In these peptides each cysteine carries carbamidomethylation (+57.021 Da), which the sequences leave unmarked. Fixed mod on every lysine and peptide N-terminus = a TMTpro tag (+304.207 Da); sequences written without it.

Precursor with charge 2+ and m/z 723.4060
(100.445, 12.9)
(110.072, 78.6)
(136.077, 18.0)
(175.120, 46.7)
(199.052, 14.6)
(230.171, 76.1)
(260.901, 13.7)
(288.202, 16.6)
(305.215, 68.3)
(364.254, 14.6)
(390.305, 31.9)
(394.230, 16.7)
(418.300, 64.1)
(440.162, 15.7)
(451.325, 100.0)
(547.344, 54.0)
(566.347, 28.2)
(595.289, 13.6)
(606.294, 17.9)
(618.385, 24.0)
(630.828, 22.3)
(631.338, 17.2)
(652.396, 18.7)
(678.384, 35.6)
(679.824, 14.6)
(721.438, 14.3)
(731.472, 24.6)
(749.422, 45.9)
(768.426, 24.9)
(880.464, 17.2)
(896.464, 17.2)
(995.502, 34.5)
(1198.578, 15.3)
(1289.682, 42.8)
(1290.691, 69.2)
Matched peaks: 451.325 y1, 566.347 y2, 768.426 y4, 418.300 b1, 547.344 b2, 678.384 b3, 749.422 b4, 880.464 b5, 390.305 a1, 305.215 whole tag
Match: IEMAMDK, 0.99
Calculated monoisotopic mass: 1444.7915 Da | Precursor mass error: +4.1 ppm | Backbone bonds with an ion: 6 of 6 | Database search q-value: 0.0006 | Protein match: Legumain (Lgmn, O89017) | Location: 423-429

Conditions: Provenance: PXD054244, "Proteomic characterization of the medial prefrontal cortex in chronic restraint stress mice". The sample analysed here came from Mus musculus. Sample conditions: material: medial prefrontal cortex. Digest: trypsin. What were the spectra measured on? Orbitrap Fusion Lumos.